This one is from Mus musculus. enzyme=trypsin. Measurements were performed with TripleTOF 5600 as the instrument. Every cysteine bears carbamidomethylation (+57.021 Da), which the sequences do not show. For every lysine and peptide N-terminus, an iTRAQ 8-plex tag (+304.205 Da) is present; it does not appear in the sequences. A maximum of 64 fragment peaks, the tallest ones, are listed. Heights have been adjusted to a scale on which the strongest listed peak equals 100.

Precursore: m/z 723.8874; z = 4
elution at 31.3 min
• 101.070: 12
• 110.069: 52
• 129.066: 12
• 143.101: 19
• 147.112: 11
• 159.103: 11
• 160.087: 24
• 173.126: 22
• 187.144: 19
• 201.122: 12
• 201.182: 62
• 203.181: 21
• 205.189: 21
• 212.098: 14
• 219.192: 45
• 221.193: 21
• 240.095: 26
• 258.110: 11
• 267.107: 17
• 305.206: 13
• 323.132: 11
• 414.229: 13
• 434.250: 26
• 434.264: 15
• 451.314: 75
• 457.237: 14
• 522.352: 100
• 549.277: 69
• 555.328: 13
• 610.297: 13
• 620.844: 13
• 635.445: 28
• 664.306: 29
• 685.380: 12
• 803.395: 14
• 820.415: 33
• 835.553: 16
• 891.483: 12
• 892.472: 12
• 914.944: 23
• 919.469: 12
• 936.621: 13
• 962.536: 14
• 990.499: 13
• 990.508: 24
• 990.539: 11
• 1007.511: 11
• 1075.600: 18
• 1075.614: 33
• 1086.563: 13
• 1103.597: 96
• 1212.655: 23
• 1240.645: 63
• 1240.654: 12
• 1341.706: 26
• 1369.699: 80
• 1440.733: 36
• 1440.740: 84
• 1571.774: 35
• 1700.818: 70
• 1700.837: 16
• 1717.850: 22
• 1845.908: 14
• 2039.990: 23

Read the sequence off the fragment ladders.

Given a precursor m/z of 723.8874 and a charge of 4+, the neutral mass equals 2891.520 Da.

y series read C-terminus first; origin at water plus a proton (19.018):
y1 451.314: +432.296 = K(+304.21)
y2 522.352: +71.038 = A
y3 635.445: +113.093 = L/I
y5 835.553: +200.108 = a gap that could be L/I + S, or T + V
Subtracting the last y ion from MH+: 2056.97 = a gap that this step does not resolve

With a proton (1.007) as the starting point, the b ladder from the N-terminus reads:
b1 434.250: +433.243 = E with the terminal +304.21
b2 549.277: +115.027 = D
b3 664.306: +115.029 = D
b4 820.415: +156.109 = R
b5 919.469: +99.054 = V
b6 990.508: +71.039 = A
b7 1103.597: +113.089 = L/I
b8 1240.654: +137.057 = H
b9 1369.699: +129.045 = E
b10 1440.740: +71.041 = A
b11 1571.774: +131.034 = M
b12 1700.818: +129.044 = E

b 1700.818 plus y 835.553 differs from the neutral mass plus two protons by 357.16 = a gap that this step does not resolve

Combined: EDDRVALHEAME<gap 357.16><gap 200.108>LAK. These steps give only the mass of each gap. Mass does not tell L from I, so L stands for either.

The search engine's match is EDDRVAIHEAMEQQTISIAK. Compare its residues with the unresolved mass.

357.16: QQT, 357.165 by calculation
200.108: IS, 200.116 by calculation
Total: 2891.527 Da calculated, 2891.520 Da from the precursor.

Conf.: almost certain, 99%
Peak labels: 522.352 is y_2, 1103.597 is b_7, 1440.740 is b_10, 1369.699 is b_9, 451.314 is y_1, 1700.818 is b_12, 549.277 is b_2, 110.069 is immonium H, 1571.774 is b_11, 820.415 is b_4, 664.306 is b_3, 635.445 is y_3, 434.250 is b_1, 1341.706 is a_9, 990.508 is b_6, 2039.990 is b_15-H2O, 914.944 is b_13(2+), 1212.655 is a_8, 173.126 is internal-IS-CO, 1075.600 is a_7, 267.107 is internal-HE, 835.553 is y_5, 803.395 is b_4-NH3, 457.237 is b_9(3+), 620.844 is b_8(2+), 936.621 is y_6, 610.297 is b_13(3+), 1086.563 is b_7-NH3, 414.229 is b_8(3+), 891.483 is a_5, 201.122 is internal-IS, 1240.654 is b_8, 101.070 is immonium Q, 919.469 is b_5